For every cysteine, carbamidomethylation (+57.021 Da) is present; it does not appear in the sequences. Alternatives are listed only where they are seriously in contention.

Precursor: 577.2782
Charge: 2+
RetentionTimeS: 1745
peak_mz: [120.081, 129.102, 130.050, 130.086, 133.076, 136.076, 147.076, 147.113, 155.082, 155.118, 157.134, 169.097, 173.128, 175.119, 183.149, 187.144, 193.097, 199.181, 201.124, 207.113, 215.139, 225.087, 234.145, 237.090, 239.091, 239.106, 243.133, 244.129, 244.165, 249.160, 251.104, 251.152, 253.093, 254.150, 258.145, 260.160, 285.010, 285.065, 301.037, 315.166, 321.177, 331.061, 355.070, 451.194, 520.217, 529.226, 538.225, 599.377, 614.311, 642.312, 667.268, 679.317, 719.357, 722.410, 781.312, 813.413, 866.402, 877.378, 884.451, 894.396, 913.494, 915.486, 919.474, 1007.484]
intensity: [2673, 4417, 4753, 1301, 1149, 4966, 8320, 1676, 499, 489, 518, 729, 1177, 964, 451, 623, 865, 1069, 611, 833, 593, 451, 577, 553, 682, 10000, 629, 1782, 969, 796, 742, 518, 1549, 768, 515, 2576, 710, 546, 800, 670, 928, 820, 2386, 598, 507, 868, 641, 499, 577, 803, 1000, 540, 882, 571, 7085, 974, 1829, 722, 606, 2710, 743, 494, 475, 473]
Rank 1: HDPTSENILQ
Confidence: secure
Mods: none
Chemical formula: C48H76N14O19
Error: +0.6 ppm
Explained intensity: 37%
Cleavages seen: 7 of 9
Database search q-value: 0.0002
Neutral mass: 1152.542 Da
Peak labels:
  130.05 y1-NH3
  147.08 y1
  243.13 y2-NH3
  253.09 b2
  260.16 y2
  451.19 b4
  520.22 b5-H2O
  529.23 internal-PTSEN
  538.23 b5
  642.31 internal-PTSENI
  667.27 b6
  781.31 b7
  866.40 a8
  894.40 b8
  1007.48 b9

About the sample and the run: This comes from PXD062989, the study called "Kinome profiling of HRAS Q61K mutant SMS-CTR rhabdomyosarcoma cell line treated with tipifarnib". Sample from Homo sapiens. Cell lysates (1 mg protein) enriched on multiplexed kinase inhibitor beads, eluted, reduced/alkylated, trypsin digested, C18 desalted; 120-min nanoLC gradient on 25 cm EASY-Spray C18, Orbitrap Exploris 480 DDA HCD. The sample: strain: SMS-CTR; material: rhabdomyosarcoma cell line; genotype: HRAS Q61K mutant; extract: multiplexed kinase inhibitor bead enrichment. Proteolytic enzyme: trypsin. The method of fragmentation was HCD.